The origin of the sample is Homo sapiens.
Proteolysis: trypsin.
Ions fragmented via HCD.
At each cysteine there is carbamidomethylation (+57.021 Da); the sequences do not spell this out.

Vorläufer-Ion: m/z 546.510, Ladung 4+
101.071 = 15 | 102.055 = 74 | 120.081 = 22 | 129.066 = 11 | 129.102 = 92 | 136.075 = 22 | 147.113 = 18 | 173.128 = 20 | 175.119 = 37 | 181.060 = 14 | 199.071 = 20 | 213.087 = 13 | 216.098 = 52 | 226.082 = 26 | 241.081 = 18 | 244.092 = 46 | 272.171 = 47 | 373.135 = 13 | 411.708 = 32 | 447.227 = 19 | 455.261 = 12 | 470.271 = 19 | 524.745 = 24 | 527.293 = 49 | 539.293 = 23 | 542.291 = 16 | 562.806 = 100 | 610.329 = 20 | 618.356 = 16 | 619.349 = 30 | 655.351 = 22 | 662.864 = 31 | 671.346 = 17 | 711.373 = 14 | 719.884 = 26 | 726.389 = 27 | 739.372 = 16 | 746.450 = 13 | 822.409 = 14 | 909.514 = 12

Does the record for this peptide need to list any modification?
No reportable modification.

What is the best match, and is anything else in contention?
1) NEEENENSISQYKESVKR	near certain

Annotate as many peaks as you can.
101.071 imm(Q), 102.055 imm(E), 136.075 imm(Y), 175.119 y1, 216.098 a2, 226.082 b2-18, 244.092 b2, 373.135 b3, 455.261 y7(2+), 562.806 y9(2+), 618.356 y5, 619.349 y10(2+), 662.864 y11(2+), 711.373 y12-17(2+), 719.884 y12(2+), 746.450 y6, 909.514 y7

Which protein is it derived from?
Small ribosomal subunit protein mS35 (MRPS35, P82673), residues 301 to 318.

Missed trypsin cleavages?
2, after K13 and K17.